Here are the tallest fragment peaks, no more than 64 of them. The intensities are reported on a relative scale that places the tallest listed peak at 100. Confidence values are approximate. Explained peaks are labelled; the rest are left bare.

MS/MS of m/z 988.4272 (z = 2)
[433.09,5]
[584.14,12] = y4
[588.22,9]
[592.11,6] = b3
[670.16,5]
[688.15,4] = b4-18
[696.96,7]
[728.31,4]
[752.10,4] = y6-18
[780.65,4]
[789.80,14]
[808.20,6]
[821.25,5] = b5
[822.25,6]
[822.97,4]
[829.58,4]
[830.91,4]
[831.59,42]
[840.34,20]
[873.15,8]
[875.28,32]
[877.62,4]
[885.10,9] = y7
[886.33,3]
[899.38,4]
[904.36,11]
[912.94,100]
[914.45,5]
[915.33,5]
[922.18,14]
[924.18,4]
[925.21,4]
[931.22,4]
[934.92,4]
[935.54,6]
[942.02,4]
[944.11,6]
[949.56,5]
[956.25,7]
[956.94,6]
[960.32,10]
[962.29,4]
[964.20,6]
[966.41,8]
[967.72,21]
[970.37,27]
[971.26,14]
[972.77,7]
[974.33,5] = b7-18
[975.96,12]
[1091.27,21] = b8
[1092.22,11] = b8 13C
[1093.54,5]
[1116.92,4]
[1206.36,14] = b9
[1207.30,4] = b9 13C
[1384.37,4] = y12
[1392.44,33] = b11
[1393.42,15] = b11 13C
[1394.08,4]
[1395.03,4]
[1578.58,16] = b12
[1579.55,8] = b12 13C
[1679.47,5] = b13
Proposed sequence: [+229.1629]-QYANDNGVDGEWTYD (0.99)
Mods: a TMT 6/10/11-plex tag on the N-terminus
Chemical formula: C83[13C]4H119N20[15N]O32
Calculated mass: 1974.8435 Da
Cleavages seen: 7 of 14
Protein match: Immunoglobulin G-binding protein G (spg, P06654)
Taxon: Streptococcus sp.
Measured neutral mass: 1974.840 Da

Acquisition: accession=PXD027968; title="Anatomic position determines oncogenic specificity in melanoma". The sample under study is from Homo sapiens. Conditions of this sample: strain: WM3918; material: melanoma cells; genotype: CRKL overexpression; extract: anti-V5 immunoprecipitation; multiplexed groups: V5-tagged CRKL bait (6 replicates) and untagged CRKL control (5 replicates). Enzyme used for proteolysis: trypsin. The spectra come from Orbitrap Fusion Lumos, and fragmentation was by CID. Fragments were measured at unit resolution, so match them within 0.5 m/z.